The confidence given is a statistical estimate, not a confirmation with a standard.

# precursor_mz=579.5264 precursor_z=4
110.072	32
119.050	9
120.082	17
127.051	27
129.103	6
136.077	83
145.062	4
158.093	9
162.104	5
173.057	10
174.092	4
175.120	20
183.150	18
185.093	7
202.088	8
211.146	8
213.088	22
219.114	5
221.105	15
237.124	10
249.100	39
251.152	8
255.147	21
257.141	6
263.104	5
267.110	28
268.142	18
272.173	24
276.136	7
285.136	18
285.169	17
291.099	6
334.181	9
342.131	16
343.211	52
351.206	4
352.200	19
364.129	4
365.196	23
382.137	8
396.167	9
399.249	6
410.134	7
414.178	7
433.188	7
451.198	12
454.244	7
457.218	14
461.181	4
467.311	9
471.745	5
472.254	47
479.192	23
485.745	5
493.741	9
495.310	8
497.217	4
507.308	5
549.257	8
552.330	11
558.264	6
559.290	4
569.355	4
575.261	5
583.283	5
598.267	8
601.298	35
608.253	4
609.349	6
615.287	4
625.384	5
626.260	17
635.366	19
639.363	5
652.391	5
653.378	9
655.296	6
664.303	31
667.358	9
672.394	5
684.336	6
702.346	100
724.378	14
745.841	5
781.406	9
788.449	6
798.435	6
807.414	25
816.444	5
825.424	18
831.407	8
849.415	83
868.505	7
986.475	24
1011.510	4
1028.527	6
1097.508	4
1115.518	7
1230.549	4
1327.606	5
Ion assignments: {"y1": 175.12, "y2": 272.17, "y3": 343.21, "y4": 472.25, "y5": 601.30, "y6": 702.35, "y7": 849.42, "y8": 986.48, "y8 2+": 493.74, "y9": 1115.52, "y9 2+": 558.26, "y10": 1230.55, "y11": 1327.61, "y11 2+": 664.30, "y12 2+": 745.84, "b2": 173.06, "b4": 457.22, "b6": 667.36, "b6 2+": 334.18, "b7": 724.38, "b8": 825.42, "b16 3+": 615.29, "y1-NH3": 158.09, "y2-NH3": 255.15, "y4-H2O": 454.24, "y5-H2O": 583.28, "y6-H2O": 684.34, "y7-H2O": 831.41, "y9-H2O": 1097.51, "y9-H2O 2+": 549.26, "y11-H2O 2+": 655.30, "b8-H2O": 807.41, "b9-H2O 2+": 485.75, "a2": 145.06, "a6": 639.36, "int PL-CO": 183.15, "int PD-CO": 185.09, "int PL": 211.15, "int PD": 213.09, "int EH-H2O": 249.10, "int HF-CO": 257.14, "int EH": 267.11, "int HF": 285.14, "int QR": 285.17, "int PDE": 342.13, "int DEH-H2O": 364.13, "int DEH": 382.14, "int EHF-H2O": 396.17, "int EHF": 414.18, "int PDEH": 479.19, "int QRPL": 495.31, "int PDEHF": 626.26, "imm. H": 110.07, "imm. F": 120.08, "imm. Y": 136.08}
Best match: GDQRPLGTYPDEHFTEEAPR (near certain)
PTMs: none
Cleavages seen: 16 of 19
Measured neutral mass: 2314.076 Da
Residues whose order the peaks leave open: G1-D2, Q3-R4, P5-L6

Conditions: Biological source: Homo sapiens. Peptide fragmentation: HCD.